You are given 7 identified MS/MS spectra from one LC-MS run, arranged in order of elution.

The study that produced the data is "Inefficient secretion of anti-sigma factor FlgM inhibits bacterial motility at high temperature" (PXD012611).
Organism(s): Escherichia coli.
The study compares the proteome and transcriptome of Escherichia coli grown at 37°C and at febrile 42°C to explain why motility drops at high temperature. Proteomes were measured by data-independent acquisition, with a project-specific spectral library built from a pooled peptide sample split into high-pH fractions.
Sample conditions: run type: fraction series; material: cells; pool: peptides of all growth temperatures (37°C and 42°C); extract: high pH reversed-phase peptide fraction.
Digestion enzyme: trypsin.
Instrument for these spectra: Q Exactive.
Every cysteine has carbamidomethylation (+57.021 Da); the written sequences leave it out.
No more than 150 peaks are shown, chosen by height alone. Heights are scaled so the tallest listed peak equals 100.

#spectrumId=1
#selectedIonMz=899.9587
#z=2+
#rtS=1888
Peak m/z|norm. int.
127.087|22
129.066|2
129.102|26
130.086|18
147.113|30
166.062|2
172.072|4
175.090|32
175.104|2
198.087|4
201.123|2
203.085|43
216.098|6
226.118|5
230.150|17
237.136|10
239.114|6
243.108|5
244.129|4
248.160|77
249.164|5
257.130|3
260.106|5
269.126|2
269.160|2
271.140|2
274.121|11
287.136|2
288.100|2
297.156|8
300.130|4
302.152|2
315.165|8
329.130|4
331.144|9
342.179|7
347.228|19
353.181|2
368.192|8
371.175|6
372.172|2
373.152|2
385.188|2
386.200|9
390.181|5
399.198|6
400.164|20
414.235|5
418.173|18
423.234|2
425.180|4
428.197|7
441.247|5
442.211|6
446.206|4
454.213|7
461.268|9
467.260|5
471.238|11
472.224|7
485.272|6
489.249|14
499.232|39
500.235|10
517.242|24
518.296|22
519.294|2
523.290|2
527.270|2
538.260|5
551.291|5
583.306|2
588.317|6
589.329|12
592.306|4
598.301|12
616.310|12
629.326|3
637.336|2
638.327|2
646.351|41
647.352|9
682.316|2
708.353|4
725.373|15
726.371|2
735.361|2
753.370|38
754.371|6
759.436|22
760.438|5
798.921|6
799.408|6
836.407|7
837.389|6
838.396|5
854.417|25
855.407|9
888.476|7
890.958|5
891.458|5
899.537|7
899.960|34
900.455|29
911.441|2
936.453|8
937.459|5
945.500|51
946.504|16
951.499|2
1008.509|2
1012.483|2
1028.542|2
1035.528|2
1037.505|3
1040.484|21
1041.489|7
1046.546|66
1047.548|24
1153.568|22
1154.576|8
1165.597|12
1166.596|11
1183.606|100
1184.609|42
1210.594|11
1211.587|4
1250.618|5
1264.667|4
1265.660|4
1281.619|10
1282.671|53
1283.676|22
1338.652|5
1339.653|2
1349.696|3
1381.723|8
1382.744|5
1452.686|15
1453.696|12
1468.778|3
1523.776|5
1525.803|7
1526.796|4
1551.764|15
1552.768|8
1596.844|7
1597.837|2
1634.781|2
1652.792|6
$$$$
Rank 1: AMAGSVVHTGEIGAGNVTK
P(correct): 99%
Chemical formula: C75H127N23O26S; Matched intensity: 85%; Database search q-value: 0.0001; From protein: 2-hydroxy-3-oxopropionate reductase (garR, P0ABQ2)
Ion assignments: 129.066 -> internal-AG, 129.102 -> y1-H2O, 130.086 -> y1-NH3, 147.113 -> y1, 172.072 -> internal-GN, 175.090 -> a2, 198.087 -> internal-AGS-H2O, 201.123 -> internal-VT, 203.085 -> b2, 216.098 -> internal-AGS, 226.118 -> internal-GSV-H2O, 230.150 -> y2-H2O, 237.136 -> internal-VH, 239.114 -> internal-HT, 243.108 -> internal-AGN, 244.129 -> internal-GSV, 248.160 -> y2, 249.164 -> y2 isotope, 260.106 -> internal-MAG, 271.140 -> internal-GNV, 274.121 -> b3, 297.156 -> internal-NVT-H2O, 300.130 -> internal-GAGN, 315.165 -> internal-NVT, 331.144 -> b4, 342.179 -> internal-AGNV, 347.228 -> y3, 390.181 -> a5, 400.164 -> b5-H2O, 418.173 -> b5, 423.234 -> internal-SVVH, 425.180 -> internal-HTGE, 461.268 -> y4, 489.249 -> a6, 499.232 -> b6-H2O, 500.235 -> b6-H2O isotope, 517.242 -> b6, 518.296 -> y5, 583.306 -> y12-H2O++, 588.317 -> a7, 589.329 -> y6, 592.306 -> y12++, 598.301 -> b7-H2O, 616.310 -> b7, 629.326 -> y7-NH3, 646.351 -> y7, 647.352 -> y7 isotope, 725.373 -> a8, 726.371 -> a8 isotope, 735.361 -> b8-H2O, 753.370 -> b8, 754.371 -> b8 isotope, 759.436 -> y8, 760.438 -> y8 isotope, 798.921 -> y17++, 836.407 -> b9-H2O, 854.417 -> b9, 888.476 -> y9, 890.958 -> precursor-H2O++, 891.458 -> precursor-H2O++ isotope, 899.960 -> precursor++, 900.455 -> precursor++ isotope, 911.441 -> b10, 945.500 -> y10, 946.504 -> y10 isotope, 1012.483 -> a11, 1028.542 -> y11-H2O, 1040.484 -> b11, 1041.489 -> b11 isotope, 1046.546 -> y11, 1047.548 -> y11 isotope, 1153.568 -> b12, 1154.576 -> b12 isotope, 1165.597 -> y12-H2O, 1166.596 -> y12-H2O isotope, 1183.606 -> y12, 1184.609 -> y12 isotope, 1210.594 -> b13, 1211.587 -> b13 isotope, 1264.667 -> y13-H2O, 1265.660 -> y13-NH3, 1281.619 -> b14, 1282.671 -> y13, 1283.676 -> y13 isotope, 1338.652 -> b15, 1339.653 -> b15 isotope, 1452.686 -> b16, 1453.696 -> b16 isotope, 1468.778 -> y15, 1525.803 -> y16, 1526.796 -> y16 isotope, 1551.764 -> b17, 1552.768 -> b17 isotope, 1596.844 -> y17, 1597.837 -> y17 isotope, 1634.781 -> b18-H2O, 1652.792 -> b18

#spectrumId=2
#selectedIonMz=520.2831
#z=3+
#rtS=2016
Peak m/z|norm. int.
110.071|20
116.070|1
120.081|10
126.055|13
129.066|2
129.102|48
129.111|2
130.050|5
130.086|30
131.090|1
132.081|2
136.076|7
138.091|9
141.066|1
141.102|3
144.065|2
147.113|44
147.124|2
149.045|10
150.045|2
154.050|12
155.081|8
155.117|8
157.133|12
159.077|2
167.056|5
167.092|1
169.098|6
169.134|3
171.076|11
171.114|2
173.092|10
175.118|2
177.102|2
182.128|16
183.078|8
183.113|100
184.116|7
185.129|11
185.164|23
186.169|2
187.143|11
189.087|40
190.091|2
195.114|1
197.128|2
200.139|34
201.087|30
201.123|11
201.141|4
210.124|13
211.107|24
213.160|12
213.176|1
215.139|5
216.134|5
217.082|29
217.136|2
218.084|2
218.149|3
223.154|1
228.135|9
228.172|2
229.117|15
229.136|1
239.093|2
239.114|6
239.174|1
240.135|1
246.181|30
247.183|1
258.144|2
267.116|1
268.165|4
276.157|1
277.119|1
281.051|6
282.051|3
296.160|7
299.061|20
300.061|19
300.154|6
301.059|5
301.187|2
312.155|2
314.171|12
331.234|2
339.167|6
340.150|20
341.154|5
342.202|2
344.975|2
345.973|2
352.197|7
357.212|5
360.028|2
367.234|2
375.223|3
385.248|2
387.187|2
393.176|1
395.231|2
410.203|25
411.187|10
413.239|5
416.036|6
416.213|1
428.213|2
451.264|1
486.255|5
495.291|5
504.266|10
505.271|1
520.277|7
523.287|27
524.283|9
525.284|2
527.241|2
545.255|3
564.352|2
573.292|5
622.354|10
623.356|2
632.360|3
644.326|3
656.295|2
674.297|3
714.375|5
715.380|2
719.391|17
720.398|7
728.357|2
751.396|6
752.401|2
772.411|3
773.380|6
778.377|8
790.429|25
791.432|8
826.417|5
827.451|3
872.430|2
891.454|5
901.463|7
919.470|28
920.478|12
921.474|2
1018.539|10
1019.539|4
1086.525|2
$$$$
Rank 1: QVEALVEASKEEVK
P(correct): 99%
Chemical formula: C67H115N17O25; Matched intensity: 44%; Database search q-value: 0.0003; From protein: Methionine--tRNA ligase (metG, Q8X7E7)
Ion assignments: 129.102 -> y1-H2O, 130.086 -> y1-NH3, 131.090 -> y1-NH3 isotope, 147.113 -> y1, 200.139 -> a2, 201.141 -> a2 isotope, 210.124 -> b2-H2O, 211.107 -> b2-NH3, 228.135 -> b2, 228.172 -> y2-H2O, 229.136 -> b2 isotope, 246.181 -> y2, 247.183 -> y2 isotope, 296.160 -> internal-EAL-H2O, 300.154 -> internal-VEA, 314.171 -> internal-EAL, 339.167 -> b3-H2O, 340.150 -> b3-NH3, 341.154 -> b3-NH3 isotope, 342.202 -> internal-LVE, 357.212 -> y3-H2O, 375.223 -> y3, 387.187 -> internal-KEE, 410.203 -> b4-H2O, 411.187 -> b4-NH3, 413.239 -> internal-VEAL, 416.213 -> internal-EASK, 428.213 -> b4, 486.255 -> y4-H2O, 504.266 -> y4, 505.271 -> y4 isotope, 520.277 -> precursor+++, 523.287 -> b5-H2O, 622.354 -> b6-H2O, 623.356 -> b6-H2O isotope, 632.360 -> y5, 719.391 -> y6, 720.398 -> y6 isotope, 751.396 -> b7-H2O, 752.401 -> b7-H2O isotope, 772.411 -> y7-H2O, 790.429 -> y7, 791.432 -> y7 isotope, 901.463 -> y8-H2O, 919.470 -> y8, 920.478 -> y8 isotope, 921.474 -> y8 2nd isotope, 1018.539 -> y9, 1019.539 -> y9 isotope

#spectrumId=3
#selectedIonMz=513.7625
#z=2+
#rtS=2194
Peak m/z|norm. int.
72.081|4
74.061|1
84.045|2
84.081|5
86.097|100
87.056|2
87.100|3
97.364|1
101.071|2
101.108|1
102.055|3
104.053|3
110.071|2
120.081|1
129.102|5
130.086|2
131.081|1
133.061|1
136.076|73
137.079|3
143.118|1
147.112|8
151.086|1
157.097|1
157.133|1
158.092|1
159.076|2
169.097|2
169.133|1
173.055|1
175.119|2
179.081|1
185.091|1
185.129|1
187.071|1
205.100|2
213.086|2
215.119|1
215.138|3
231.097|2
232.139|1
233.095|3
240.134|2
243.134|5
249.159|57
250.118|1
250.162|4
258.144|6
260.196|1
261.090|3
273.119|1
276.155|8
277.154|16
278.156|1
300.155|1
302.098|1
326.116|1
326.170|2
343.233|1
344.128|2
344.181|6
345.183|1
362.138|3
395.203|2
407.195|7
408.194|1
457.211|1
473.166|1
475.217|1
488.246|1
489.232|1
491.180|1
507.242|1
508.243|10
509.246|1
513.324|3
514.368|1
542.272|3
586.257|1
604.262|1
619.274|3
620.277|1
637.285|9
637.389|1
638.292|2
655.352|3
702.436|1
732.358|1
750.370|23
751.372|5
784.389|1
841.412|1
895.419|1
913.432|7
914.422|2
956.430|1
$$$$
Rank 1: LYIETMEK
P(correct): 99%
Chemical formula: C46H75N9O15S; Matched intensity: 88%; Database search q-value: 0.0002; From protein: Protein HflK (hflK, P0ABC8)
Ion assignments: 74.061 -> immonium T, 84.045 -> immonium E-H2O, 84.081 -> immonium K-NH3, 86.097 -> immonium L/I, 87.100 -> immonium L/I isotope, 101.108 -> immonium K, 102.055 -> immonium E, 104.053 -> immonium M, 129.102 -> y1-H2O, 130.086 -> y1-NH3, 136.076 -> immonium Y, 137.079 -> immonium Y isotope, 147.112 -> y1, 205.100 -> internal-TM-CO, 213.086 -> internal-ET-H2O, 215.138 -> internal-IE-CO, 231.097 -> internal-ET, 233.095 -> internal-TM, 243.134 -> internal-IE, 249.159 -> a2, 250.162 -> a2 isotope, 258.144 -> y2-H2O, 261.090 -> internal-ME, 276.155 -> y2, 277.154 -> b2, 278.156 -> b2 isotope, 326.170 -> internal-IET-H2O, 344.128 -> internal-ETM-H2O, 344.181 -> internal-IET, 345.183 -> internal-IET isotope, 362.138 -> internal-ETM, 407.195 -> y3, 491.180 -> internal-ETME, 507.242 -> internal-YIET, 508.243 -> y4, 509.246 -> y4 isotope, 619.274 -> y5-H2O, 620.277 -> y5-H2O isotope, 637.285 -> y5, 638.292 -> y5 isotope, 732.358 -> y6-H2O, 750.370 -> y6, 751.372 -> y6 isotope, 895.419 -> y7-H2O, 913.432 -> y7

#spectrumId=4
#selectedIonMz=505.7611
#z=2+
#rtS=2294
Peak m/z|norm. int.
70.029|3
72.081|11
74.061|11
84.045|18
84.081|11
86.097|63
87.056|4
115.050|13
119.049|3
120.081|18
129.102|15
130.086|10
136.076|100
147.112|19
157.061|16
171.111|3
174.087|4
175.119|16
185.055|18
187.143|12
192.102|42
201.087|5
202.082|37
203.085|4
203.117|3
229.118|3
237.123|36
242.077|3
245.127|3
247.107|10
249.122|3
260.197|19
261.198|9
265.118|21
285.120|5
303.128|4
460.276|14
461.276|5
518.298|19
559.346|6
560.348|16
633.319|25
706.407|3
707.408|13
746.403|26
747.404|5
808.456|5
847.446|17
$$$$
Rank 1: YTIDLTER
P(correct): 99%
Chemical formula: C44H71N11O16; Matched intensity: 48%; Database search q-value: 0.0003; From protein: Chaperone protein ClpB (clpB, P63285)
Ion assignments: 74.061 -> immonium T, 84.045 -> immonium E-H2O, 86.097 -> immonium L/I, 136.076 -> immonium Y, 175.119 -> y1, 229.118 -> internal-ID, 237.123 -> a2, 247.107 -> b2-H2O, 265.118 -> b2, 633.319 -> y5, 746.403 -> y6, 747.404 -> y6 isotope, 847.446 -> y7
Probable co-eluting peptide: SNTFVAELK, charge 2, m/z 504.77; its peaks: 147.112 -> y1, 202.082 -> b2, 260.197 -> y2, 303.128 -> b3, 460.276 -> y4, 559.346 -> y5, 706.407 -> y6

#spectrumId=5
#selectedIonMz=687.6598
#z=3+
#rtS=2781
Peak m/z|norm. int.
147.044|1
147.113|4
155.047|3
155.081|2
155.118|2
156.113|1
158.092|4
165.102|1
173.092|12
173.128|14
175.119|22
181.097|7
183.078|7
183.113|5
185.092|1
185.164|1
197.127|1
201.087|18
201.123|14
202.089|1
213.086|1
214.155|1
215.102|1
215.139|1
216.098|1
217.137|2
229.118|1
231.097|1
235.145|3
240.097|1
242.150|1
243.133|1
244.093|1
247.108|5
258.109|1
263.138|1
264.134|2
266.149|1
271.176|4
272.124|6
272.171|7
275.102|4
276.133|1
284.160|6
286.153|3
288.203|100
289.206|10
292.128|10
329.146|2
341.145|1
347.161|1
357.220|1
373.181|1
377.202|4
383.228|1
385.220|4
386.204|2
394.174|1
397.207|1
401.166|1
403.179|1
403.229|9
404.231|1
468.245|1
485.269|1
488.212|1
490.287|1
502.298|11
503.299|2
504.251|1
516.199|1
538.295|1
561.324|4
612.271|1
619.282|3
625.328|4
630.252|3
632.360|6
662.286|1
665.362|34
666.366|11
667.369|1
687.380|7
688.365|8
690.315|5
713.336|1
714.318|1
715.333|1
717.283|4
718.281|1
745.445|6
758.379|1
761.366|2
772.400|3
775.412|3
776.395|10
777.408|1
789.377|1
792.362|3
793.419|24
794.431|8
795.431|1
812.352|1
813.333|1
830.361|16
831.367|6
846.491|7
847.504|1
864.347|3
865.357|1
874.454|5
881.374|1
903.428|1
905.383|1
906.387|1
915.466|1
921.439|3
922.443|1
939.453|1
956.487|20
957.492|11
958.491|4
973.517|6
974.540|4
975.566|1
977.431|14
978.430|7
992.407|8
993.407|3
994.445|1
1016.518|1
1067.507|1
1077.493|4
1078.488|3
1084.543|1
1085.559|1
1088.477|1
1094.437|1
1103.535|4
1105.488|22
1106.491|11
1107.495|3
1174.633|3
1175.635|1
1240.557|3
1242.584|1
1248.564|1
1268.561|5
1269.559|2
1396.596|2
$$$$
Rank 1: LSNERDDFQYQYVDIR
P(correct): 99%
Chemical formula: C90H133N25O31; Matched intensity: 63%; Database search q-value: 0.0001; From protein: Glutaredoxin 1 (grxA, P68688)
Ion assignments: 158.092 -> y1-NH3, 173.128 -> a2, 175.119 -> y1, 183.113 -> b2-H2O, 201.123 -> b2, 215.102 -> internal-VD, 216.098 -> internal-NE-CO, 229.118 -> internal-DI, 235.145 -> internal-YV-CO, 244.093 -> internal-NE, 263.138 -> internal-YV, 264.134 -> internal-QY-CO, 271.176 -> y2-NH3, 276.133 -> internal-FQ, 286.153 -> internal-ER, 288.203 -> y2, 289.206 -> y2 isotope, 292.128 -> internal-QY, 385.220 -> y3-H2O, 386.204 -> y3-NH3, 403.229 -> y3, 404.231 -> y3 isotope, 485.269 -> y4-NH3, 502.298 -> y4, 503.299 -> y4 isotope, 665.362 -> y5, 666.366 -> y5 isotope, 667.369 -> y5 2nd isotope, 715.333 -> b6, 775.412 -> y6-H2O, 776.395 -> y6-NH3, 793.419 -> y6, 812.352 -> b7-H2O, 813.333 -> b7-NH3, 830.361 -> b7, 831.367 -> b7 isotope, 939.453 -> y7-NH3, 956.487 -> y7, 957.492 -> y7 isotope, 958.491 -> y7 2nd isotope, 977.431 -> b8, 978.430 -> b8 isotope, 1067.507 -> y8-NH3, 1077.493 -> a9, 1078.488 -> a9 isotope, 1084.543 -> y8, 1105.488 -> b9, 1106.491 -> b9 isotope, 1107.495 -> b9 2nd isotope, 1240.557 -> a10, 1268.561 -> b10, 1269.559 -> b10 isotope
Probable co-eluting peptide: AEAEQTLAALTEK, charge 2, m/z 687.86; its peaks: 147.113 -> y1, 201.087 -> b2, 272.124 -> b3, 377.202 -> y3, 401.166 -> b4, 490.287 -> y4, 561.324 -> y5, 632.360 -> y6, 745.445 -> y7, 846.491 -> y8, 1174.633 -> y11

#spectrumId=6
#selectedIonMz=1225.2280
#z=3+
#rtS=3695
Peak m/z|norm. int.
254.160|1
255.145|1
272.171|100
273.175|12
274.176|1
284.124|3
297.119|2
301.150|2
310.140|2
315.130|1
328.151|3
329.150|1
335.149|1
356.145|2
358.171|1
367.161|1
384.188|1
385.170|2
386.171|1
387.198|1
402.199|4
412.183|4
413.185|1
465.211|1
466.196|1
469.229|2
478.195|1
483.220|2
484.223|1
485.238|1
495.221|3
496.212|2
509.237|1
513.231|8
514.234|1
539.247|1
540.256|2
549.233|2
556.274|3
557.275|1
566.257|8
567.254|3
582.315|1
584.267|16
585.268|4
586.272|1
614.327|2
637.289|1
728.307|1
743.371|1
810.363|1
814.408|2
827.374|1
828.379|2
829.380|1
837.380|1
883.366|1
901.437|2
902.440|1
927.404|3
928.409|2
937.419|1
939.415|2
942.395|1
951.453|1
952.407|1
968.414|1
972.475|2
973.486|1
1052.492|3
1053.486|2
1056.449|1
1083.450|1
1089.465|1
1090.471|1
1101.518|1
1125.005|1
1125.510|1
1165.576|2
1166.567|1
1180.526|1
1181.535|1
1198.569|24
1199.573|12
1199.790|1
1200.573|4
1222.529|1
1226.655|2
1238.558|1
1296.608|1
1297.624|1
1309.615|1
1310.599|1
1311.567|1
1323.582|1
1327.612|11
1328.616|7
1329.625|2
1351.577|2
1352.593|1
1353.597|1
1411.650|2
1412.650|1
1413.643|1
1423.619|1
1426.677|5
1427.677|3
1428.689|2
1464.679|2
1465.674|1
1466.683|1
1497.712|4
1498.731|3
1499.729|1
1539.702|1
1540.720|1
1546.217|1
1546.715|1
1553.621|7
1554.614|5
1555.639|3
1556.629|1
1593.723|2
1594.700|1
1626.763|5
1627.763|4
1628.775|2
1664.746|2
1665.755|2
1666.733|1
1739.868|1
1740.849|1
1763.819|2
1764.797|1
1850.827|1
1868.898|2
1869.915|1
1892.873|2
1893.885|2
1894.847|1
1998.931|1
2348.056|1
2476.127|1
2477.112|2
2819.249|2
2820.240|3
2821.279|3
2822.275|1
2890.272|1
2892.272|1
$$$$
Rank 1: TPEGQAPEEIIMDQHEEIEAVEPEASAEQVDPR
P(correct): 99%
Chemical formula: C154H241N41O61S; Matched intensity: 76%; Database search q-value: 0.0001; From protein: Protein GrpE (grpE, Q7ABI1)
Ion assignments: 254.160 -> y2-H2O, 255.145 -> y2-NH3, 272.171 -> y2, 273.175 -> y2 isotope, 274.176 -> y2 2nd isotope, 284.124 -> internal-PEG, 297.119 -> internal-EGQ-H2O, 310.140 -> b3-H2O, 315.130 -> internal-EGQ, 328.151 -> b3, 356.145 -> internal-PEE, 367.161 -> b4-H2O, 385.170 -> b4, 386.171 -> b4 isotope, 387.198 -> y3, 412.183 -> internal-PEGQ, 413.185 -> internal-PEGQ isotope, 469.229 -> internal-PEEI, 483.220 -> internal-PEGQA, 484.223 -> internal-PEGQA isotope, 485.238 -> a5, 495.221 -> b5-H2O, 496.212 -> b5-NH3, 509.237 -> internal-HEEI, 513.231 -> b5, 514.234 -> b5 isotope, 556.274 -> a6, 557.275 -> a6 isotope, 566.257 -> b6-H2O, 582.315 -> internal-PEEII, 584.267 -> b6, 585.268 -> b6 isotope, 586.272 -> b6 2nd isotope, 614.327 -> y5, 743.371 -> y6, 810.363 -> b8, 814.408 -> y7, 901.437 -> y8, 902.440 -> y8 isotope, 939.415 -> b9, 972.475 -> y9, 973.486 -> y9 isotope, 1052.492 -> b10, 1101.518 -> y10, 1165.576 -> b11, 1180.526 -> y21-H2O++, 1198.569 -> y11, 1199.573 -> y11 isotope, 1200.573 -> y11 2nd isotope, 1238.558 -> b22++, 1296.608 -> b12, 1309.615 -> y12-H2O, 1310.599 -> y12-NH3, 1327.612 -> y12, 1328.616 -> y12 isotope, 1329.625 -> y12 2nd isotope, 1411.650 -> b13, 1412.650 -> b13 isotope, 1413.643 -> b13 2nd isotope, 1426.677 -> y13, 1427.677 -> y13 isotope, 1428.689 -> y13 2nd isotope, 1497.712 -> y14, 1539.702 -> b14, 1594.700 -> b29++, 1626.763 -> y15, 1627.763 -> y15 isotope, 1628.775 -> y15 2nd isotope, 1739.868 -> y16, 1868.898 -> y17, 1869.915 -> y17 isotope, 2476.127 -> b22, 2477.112 -> b22 isotope

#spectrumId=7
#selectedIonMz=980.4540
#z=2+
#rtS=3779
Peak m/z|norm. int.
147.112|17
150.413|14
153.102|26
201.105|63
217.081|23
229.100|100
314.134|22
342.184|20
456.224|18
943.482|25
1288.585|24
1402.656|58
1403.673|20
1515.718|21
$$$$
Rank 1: SEPMLNDTESYFNTAIK
P(correct): 90%
Chemical formula: C85H130N20O31S; Matched intensity: 87%; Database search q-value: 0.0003; From protein: Maltose operon periplasmic protein (malM, P03841)
Ion assignments: 147.112 -> y1, 201.105 -> internal-PM-CO, 217.081 -> b2, 229.100 -> internal-PM, 314.134 -> b3, 342.184 -> internal-PML, 456.224 -> internal-PMLN, 943.482 -> y8, 1288.585 -> y11, 1402.656 -> y12, 1515.718 -> y13